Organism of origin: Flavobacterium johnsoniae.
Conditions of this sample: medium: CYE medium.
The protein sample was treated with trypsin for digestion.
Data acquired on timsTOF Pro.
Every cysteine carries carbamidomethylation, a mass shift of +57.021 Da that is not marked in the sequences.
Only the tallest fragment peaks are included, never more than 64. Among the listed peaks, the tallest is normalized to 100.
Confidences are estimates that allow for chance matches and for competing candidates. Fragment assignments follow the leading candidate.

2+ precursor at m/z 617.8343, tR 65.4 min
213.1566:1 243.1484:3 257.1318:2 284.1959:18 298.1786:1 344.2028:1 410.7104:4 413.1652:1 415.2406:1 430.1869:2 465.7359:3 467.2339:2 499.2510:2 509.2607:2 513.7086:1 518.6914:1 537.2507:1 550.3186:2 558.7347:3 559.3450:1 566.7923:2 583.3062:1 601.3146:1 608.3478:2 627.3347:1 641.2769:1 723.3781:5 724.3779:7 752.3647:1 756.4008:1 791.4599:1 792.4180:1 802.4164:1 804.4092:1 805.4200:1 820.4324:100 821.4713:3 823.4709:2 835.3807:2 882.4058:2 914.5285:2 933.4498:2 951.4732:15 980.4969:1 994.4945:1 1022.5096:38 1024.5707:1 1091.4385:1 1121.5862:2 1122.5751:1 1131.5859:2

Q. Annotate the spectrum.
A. {"y6": 723.38, "y7 +P": 820.43, "y8 +M": 951.47, "y9 +A": 1022.51, "y10 +V": 1121.59, "b2 +IV": 213.16, "b3 +A": 284.20, "b4 +M": 415.24, "y7-H2O": 802.42, "y8-H2O": 933.45, "y8-H2O++": 467.23, "int. PSSNL": 499.25}

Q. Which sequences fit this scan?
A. {"IVAMPSSNLFR": "99%"}

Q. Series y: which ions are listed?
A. y6, y7, y8, y9 and y10.

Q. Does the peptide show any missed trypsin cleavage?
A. Missed sites: 0.